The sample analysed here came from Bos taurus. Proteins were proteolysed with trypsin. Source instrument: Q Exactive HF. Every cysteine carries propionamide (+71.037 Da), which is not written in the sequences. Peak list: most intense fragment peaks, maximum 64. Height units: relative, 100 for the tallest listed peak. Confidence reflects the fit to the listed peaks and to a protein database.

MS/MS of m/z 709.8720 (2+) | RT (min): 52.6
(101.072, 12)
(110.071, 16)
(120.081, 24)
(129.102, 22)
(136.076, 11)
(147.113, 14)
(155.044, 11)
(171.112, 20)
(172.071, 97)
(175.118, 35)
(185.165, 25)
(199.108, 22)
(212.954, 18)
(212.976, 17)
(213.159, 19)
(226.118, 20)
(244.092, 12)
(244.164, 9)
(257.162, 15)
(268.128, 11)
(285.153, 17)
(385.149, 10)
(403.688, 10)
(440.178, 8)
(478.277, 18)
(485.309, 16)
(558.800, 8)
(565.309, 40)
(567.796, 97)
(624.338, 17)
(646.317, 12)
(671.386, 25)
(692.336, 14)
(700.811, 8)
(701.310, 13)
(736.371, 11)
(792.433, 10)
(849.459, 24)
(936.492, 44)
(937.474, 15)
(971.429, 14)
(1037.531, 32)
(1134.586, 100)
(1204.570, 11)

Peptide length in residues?
The peptide is 14 residues long.

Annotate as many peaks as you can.
175.12: y1
478.28: y4
565.31: y5
792.43: y7
849.46: y8
936.49: y9
1037.53: y10
1134.59: y11
567.80: y11++
624.34: y12++
172.07: b2
285.15: b3
155.04: b2-NH3
268.13: b3-NH3
257.16: a3
171.11: int PT-CO
199.11: int PT
120.08: imm. F

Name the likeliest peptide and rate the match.
GNLPTSGNISGFVR [very strong]

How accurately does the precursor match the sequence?
Error -1.4 ppm vs. calculated m/z 709.8730.

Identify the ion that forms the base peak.
Ion y11 is the peak at m/z 1134.586: the last 11 residues (PTSGNISGFVR), charge 1+.